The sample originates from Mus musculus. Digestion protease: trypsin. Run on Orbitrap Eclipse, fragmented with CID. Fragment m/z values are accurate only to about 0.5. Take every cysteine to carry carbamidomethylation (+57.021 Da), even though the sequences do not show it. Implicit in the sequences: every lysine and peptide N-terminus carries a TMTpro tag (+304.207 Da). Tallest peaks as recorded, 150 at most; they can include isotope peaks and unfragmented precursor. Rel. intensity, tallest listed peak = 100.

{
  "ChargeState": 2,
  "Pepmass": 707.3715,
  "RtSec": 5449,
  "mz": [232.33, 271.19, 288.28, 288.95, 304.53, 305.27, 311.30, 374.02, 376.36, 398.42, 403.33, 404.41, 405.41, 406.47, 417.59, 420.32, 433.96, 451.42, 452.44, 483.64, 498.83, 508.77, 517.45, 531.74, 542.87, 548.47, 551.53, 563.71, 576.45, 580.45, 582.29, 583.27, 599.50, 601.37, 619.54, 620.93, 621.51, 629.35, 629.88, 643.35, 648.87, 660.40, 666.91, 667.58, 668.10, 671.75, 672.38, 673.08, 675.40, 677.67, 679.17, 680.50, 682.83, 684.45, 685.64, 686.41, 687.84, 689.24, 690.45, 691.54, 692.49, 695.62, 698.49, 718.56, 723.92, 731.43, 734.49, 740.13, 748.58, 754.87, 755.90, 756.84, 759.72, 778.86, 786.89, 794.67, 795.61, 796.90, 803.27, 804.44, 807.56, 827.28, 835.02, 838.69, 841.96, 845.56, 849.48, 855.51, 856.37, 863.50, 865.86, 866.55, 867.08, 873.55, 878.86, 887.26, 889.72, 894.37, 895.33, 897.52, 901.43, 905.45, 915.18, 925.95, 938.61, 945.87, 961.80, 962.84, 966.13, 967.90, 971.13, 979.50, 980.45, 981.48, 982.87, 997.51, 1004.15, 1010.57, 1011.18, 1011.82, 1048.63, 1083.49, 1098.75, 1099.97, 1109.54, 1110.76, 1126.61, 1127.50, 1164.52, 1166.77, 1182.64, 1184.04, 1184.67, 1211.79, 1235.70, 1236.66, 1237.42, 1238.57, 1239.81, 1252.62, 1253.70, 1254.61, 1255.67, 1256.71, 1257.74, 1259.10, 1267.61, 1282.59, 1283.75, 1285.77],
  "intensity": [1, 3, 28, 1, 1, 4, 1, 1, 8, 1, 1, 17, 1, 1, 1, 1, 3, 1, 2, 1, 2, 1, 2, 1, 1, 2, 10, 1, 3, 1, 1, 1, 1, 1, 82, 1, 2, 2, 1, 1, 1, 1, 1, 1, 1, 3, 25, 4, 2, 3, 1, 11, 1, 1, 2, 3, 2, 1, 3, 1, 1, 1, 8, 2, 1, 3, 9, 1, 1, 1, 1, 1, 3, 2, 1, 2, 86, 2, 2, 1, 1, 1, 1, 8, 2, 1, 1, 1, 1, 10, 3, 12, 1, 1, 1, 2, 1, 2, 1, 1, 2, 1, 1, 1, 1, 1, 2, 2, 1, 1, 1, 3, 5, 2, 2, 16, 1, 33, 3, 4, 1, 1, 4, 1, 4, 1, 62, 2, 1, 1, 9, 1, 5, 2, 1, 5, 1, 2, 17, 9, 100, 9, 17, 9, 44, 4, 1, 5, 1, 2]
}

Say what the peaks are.
288.28: y2+ +IR; 619.54: y5+ +AME; 734.49: y6+ +D; 863.50: y7+ +E; 1010.57: y8+ +F; 404.41: b1+ +V; 551.53: b2+ +F; 680.50: b3+ +E; 795.61: b4+ +D; 866.55: b5+ +A; 997.51: b6+ +M; 1126.61: b7+ +E; 1239.81: b8+ +I; 271.19: y2-NH3+; 979.50: b6-H2O+; 376.36: a1+; 1098.75: a7+; 698.49: precursor-H2O++; 405.41: b1+ isotope; 1127.50: b7+ isotope

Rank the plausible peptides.
VFEDAMEIR
ID confidence: almost certain